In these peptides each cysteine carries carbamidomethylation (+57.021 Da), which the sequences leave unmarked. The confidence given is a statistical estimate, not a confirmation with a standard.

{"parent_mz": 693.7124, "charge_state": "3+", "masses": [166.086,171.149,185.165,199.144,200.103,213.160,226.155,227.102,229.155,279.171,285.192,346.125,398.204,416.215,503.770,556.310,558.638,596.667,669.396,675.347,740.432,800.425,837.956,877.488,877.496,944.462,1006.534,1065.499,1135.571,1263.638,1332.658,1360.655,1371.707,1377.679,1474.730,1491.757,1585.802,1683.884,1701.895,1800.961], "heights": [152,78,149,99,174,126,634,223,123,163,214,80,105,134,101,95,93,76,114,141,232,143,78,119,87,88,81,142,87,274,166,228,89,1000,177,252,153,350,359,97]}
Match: AAGIKDLAHEEQNPKVVIF (confidence 0.99)
Formula: C94H151N25O28
Monoisotopic mass: 2078.1160 Da
Intensity explained: 69%
Bond coverage: 13 of 18
Taxon: Caenorhabditis elegans
Order not fixed by the main ion series: A1-G3, I4-D6, K15-V16
Matched peaks: {"166.086": "y1", "171.149": "int(VV-CO)", "185.165": "int(VI-CO)", "199.144": "int(VV)", "200.103": "b3", "213.160": "int(VI)", "226.155": "int(PK)", "279.171": "y2", "503.770": "b10 2+", "556.310": "b6", "669.396": "b7", "740.432": "b8", "877.488": "b9", "1006.534": "b10", "1135.571": "b11", "1263.638": "b12", "1360.655": "b13-NH3", "1377.679": "b13", "1474.730": "b14", "1585.802": "b15-NH3", "1683.884": "b16-H2O", "1701.895": "b16", "1800.961": "b17"}

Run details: The sample was taken from Caenorhabditis elegans. The study asks whether the disordered C-terminal domain of the synaptonemal complex protein SYP-4 carries phosphorylation sites that regulate meiotic crossovers in C. elegans. HA-tagged SYP-4 was immunoprecipitated from meiotic nuclei of synchronised young adults (three biological replicates; two trypsin-digested, one chymotrypsin-digested) and analysed for phosphosites. There are no treatment or genotype comparisons. Conditions of this sample: strain: syp-4::ha(ie29); gfp::cosa-1(meIs8); genotype: HA-tagged SYP-4, GFP-tagged COSA-1; material: meiotic nuclei from germline; time: young adult (48 hours after L1); medium: peptone-enriched nematode growth medium with E. coli OP50; treatment: bait: anti-HA antibody (SYP-4::HA); extract: anti-HA immunoprecipitation, in-gel digestion. Proteolytic enzyme: chymotrypsin.